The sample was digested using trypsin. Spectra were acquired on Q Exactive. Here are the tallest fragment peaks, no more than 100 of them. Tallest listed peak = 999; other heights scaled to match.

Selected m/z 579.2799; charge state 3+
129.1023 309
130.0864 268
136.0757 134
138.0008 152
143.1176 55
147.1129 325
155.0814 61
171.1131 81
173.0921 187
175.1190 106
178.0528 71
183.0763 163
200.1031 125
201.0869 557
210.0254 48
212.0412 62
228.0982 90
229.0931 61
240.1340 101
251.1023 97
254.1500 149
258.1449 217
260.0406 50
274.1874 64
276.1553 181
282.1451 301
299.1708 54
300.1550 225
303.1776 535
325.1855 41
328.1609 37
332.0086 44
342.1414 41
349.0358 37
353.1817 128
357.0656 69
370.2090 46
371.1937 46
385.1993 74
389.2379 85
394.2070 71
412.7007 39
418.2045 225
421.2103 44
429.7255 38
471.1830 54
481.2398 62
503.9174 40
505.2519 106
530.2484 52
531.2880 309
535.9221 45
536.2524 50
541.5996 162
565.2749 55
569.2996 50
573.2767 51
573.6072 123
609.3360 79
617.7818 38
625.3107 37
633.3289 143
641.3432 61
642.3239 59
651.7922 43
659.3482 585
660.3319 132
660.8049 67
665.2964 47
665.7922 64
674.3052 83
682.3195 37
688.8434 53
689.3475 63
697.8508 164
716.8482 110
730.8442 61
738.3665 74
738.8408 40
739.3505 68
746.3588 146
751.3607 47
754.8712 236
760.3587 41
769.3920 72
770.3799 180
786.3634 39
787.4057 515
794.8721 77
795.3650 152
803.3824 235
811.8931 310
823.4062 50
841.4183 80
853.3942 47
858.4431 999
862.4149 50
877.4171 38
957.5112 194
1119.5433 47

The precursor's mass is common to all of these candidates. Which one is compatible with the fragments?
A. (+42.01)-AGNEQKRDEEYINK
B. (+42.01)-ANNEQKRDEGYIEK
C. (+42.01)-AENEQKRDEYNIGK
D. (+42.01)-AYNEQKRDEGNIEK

Candidate B. Per candidate, the matched b and y ions number 3 for A, 17 for B, 3 for C and 8 for D.

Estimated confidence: 99%
What each peak is: y1 = 147.1129 | y13++ = 811.8931 | y1-H2O = 129.1023 | y1-NH3 = 130.0864 | y12++ = 754.8712 | y13-NH3++ = 803.3824 | y2-H2O = 258.1449 | y2 = 276.1553 | y11++ = 697.8508 | y13+++ = 541.5996 | b13++ = 795.3650 | y12-NH3++ = 746.3588 | y10++ = 633.3289 | imm Y = 136.0757 | a2 = 200.1031 | parent-NH3+++ = 573.6072 | y8++ = 505.2519 | b2 = 228.0982 | y3 = 389.2379 | b11++ = 674.3052 | y6 = 738.3665 | b11-NH3++ = 665.7922 | y11-H2O++ isotope = 689.3475 | b12++ = 730.8442 | b4 = 471.1830 | y11-H2O++ = 688.8434 | parent-H2O+++ = 573.2767 | y9++ = 569.2996 | b11-H2O++ = 665.2964 | y7 = 853.3942 | b3 = 342.1414 | b13-H2O++ = 786.3634